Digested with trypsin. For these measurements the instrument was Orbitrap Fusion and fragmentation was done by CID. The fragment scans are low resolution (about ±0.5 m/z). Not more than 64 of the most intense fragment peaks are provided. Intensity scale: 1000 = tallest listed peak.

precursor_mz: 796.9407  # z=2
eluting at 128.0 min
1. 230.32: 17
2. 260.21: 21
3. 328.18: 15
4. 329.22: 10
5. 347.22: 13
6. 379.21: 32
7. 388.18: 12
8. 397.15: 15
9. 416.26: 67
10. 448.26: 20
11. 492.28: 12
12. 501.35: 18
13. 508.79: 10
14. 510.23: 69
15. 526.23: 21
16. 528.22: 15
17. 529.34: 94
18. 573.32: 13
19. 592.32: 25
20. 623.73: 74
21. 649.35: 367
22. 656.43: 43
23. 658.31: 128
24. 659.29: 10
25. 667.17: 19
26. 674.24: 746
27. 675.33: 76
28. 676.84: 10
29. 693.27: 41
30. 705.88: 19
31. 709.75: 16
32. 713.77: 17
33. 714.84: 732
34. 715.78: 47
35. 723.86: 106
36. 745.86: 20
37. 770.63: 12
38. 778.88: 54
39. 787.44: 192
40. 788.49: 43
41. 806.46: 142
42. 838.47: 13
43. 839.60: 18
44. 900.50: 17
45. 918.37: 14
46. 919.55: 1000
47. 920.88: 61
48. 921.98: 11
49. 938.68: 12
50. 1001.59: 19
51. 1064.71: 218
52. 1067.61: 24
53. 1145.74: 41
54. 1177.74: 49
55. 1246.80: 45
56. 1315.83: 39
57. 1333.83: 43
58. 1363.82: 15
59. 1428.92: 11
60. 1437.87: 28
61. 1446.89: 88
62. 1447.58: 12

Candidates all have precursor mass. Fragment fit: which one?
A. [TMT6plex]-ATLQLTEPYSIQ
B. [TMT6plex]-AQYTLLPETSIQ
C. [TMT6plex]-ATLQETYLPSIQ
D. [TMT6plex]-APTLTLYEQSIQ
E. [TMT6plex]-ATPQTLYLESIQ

B fits best.

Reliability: 0.99
Identified fragments:
260.21,y2
448.26,y4
592.32,b3
656.43,y6-H2O
674.24,y6
693.27,b4
787.44,y7
806.46,b5
919.55,b6
1145.74,b8
1246.80,b9
1315.83,b10-H2O
1333.83,b10
1446.89,b11